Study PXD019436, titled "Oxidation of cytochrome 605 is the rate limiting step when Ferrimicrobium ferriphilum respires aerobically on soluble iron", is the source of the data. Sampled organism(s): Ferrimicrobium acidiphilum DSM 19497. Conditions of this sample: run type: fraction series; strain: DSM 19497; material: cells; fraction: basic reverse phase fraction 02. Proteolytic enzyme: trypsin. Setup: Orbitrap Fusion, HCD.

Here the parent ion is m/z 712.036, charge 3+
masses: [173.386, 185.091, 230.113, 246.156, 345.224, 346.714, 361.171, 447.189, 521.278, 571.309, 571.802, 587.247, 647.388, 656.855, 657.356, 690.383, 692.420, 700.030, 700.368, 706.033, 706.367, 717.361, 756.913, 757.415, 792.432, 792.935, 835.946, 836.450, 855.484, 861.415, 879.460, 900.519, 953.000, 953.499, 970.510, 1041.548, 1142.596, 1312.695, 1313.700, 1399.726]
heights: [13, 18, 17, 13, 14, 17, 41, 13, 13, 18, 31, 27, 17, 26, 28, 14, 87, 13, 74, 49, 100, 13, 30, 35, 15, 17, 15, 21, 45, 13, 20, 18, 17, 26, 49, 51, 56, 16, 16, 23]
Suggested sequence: QTFSSALSGLTAN[Deamidated]YPHLVAR [0.99]
Intensity explained: 84%
Bond coverage: 14 of 19
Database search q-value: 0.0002
From protein: PBP domain-containing protein (FEAC_05050, A0A0D8FYS0)
Species: Ferrimicrobium acidiphilum
Observed mass: 2133.086 Da
Stretches of unproven order: Q1-T2, G9-L10, P15-L17, A19-R20
Interpreted peaks:
b2 230.113
y2 246.156
y3 345.224
y6++ 346.714
b4-NH3 447.189
y9++ 521.278
y10++ 571.802
y12++ 656.855
y12++ iso1 657.356
y6 692.420
y13++ 700.368
prec-H2O+++ 706.033
prec-NH3+++ 706.367
b7-H2O 717.361
y14++ 756.913
y14++ iso1 757.415
y15++ 792.432
y15++ iso1 792.935
y16++ 835.946
y16++ iso1 836.450
y7 855.484
b9-H2O 861.415
y17++ 879.460
y18++ 953.000
y18++ iso1 953.499
y8 970.510
y9 1041.548
y10 1142.596
y12 1312.695
y12 iso1 1313.700
y13 1399.726